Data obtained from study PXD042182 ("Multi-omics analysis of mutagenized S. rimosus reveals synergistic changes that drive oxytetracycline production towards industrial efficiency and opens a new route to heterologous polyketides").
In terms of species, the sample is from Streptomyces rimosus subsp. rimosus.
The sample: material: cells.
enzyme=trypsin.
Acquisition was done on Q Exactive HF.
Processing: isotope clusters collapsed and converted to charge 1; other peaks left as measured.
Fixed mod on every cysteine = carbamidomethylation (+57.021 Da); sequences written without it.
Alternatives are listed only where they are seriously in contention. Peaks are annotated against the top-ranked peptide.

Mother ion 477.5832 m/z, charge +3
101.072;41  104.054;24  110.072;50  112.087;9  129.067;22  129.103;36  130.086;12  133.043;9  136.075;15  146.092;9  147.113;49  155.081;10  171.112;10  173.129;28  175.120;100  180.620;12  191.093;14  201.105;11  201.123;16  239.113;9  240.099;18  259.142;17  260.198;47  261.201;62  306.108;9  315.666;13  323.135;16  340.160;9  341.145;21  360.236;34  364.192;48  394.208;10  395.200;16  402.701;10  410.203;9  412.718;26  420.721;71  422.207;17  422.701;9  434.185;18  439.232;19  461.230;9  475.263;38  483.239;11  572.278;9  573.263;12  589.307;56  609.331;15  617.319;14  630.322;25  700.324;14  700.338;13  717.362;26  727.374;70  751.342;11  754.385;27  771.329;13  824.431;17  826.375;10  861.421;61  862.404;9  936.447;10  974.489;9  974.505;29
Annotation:
m/z 175.12: y1
m/z 360.24: y3
m/z 180.62: y3^2+
m/z 475.26: y4
m/z 589.31: y5
m/z 717.36: y6
m/z 402.70: y7^2+
m/z 861.42: y8
m/z 974.51: y9
m/z 572.28: y5-NH3
m/z 700.34: y6-NH3
m/z 422.21: y8-H2O^2+
m/z 422.70: y8-NH3^2+
m/z 239.11: b2-H2O
m/z 240.10: b2-NH3
m/z 340.16: b3-H2O
m/z 341.15: b3-NH3
m/z 439.23: b4-H2O
m/z 824.43: b8-H2O
m/z 101.07: a1
m/z 112.09: Imm-R-NH3
Hits:
- QQTVLGSQNN(deam)GKR [99%]
Chemical formula: C57H99N21O22 | Mass error: +0.3 ppm | Matched intensity: 37% | Bond coverage: 8 of 12 | From protein: Cell division protein FtsZ (ftsZ, A0ABY3Z883) | Protein positions: 321-333 | Stretches of unproven order: Q1-V4, G11-K12